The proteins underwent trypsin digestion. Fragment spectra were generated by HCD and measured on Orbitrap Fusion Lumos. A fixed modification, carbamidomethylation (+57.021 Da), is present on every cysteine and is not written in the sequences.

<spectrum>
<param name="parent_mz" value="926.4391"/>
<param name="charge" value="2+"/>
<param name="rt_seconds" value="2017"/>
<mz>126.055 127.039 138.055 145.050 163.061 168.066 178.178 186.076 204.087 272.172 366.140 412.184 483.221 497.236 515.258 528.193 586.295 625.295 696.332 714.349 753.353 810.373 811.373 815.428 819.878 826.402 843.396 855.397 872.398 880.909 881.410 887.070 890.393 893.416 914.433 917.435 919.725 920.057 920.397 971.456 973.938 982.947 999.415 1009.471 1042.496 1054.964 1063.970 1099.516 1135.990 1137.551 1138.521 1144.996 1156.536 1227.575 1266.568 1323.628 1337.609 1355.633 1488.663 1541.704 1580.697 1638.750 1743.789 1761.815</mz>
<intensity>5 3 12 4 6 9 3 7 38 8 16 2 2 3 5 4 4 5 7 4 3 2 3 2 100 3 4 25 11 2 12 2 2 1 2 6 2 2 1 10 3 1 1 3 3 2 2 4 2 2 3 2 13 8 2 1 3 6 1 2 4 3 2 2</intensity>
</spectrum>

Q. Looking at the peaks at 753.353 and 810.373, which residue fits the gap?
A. The residue matching the gap of 57.020 is glycine (G), residue mass 57.021.

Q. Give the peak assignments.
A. y2 +PR = 272.172, y5 +GGE = 515.258, y6 +A = 586.295, y8 +GA = 714.349, y9 +E = 843.396, y10 +A = 914.433, y11 +G = 971.456, y12 +A = 1042.496, y13 +G = 1099.516, y14 +G = 1156.536, y15 +A = 1227.575, y16 +Q = 1355.633, y18 +GE = 1541.704, y19 +P = 1638.750, y19++ = 819.878, y20++ +A = 855.397, b6 = 497.236, b7 +Q = 625.295, b8 +A = 696.332, b9 +G = 753.353, b10 +G = 810.373, b11 +A = 881.410, b13 +GA = 1009.471, b14 +E = 1138.521, b16 +GA = 1266.568, b17 +A = 1337.609, b20 +GGE = 1580.697, p-H2O++ = 917.435, PGEQ internal = 412.184, PGEQA internal = 483.221

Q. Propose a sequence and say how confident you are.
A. AAAPGEQAGGAGAEGAAGGEPR
Conf.: very high
Also possible: -

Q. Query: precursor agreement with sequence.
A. The calculated m/z comes out at 926.4326, for an error of +7.0 ppm.

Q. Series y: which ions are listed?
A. y2, y5, y6, y8, y9, y10, y11, y12, y13, y14, y15, y16, y18, y19 and y20.